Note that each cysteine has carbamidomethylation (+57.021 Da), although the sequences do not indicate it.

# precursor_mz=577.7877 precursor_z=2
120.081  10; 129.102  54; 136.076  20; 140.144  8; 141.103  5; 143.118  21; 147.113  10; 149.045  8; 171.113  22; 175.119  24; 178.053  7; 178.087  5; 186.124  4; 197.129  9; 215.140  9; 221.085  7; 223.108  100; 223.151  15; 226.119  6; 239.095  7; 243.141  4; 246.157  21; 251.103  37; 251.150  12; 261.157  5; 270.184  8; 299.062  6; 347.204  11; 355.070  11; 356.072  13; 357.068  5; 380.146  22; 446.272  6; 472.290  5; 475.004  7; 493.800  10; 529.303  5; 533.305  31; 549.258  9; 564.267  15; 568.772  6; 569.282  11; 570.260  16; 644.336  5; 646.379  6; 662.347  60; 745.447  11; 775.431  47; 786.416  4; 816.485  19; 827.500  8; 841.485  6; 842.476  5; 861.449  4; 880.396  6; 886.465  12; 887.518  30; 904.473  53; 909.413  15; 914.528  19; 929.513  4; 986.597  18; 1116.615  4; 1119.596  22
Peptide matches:
1. SYEIESVTAR (prob. 0.99)
PTMs: none | Molecular formula: C49H79N13O19 | Theoretical neutral mass: 1153.5615 Da | Precursor mass error: -0.6 ppm | Explained intensity: 47% | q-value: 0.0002 | Order not fixed by the main ion series: S1-Y2
Identified fragments: [(175.119, "y1"), (246.157, "y2"), (347.204, "y3"), (446.272, "y4"), (533.305, "y5"), (662.347, "y6"), (775.431, "y7"), (904.473, "y8"), (251.103, "b2"), (380.146, "b3"), (909.413, "b8"), (644.336, "y6-H2O"), (886.465, "y8-H2O"), (223.108, "a2"), (136.076, "immonium Y")]

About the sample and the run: Enzyme used for proteolysis: trypsin. Tandem mass spectra were obtained on LTQ Orbitrap Elite by means of HCD fragmentation.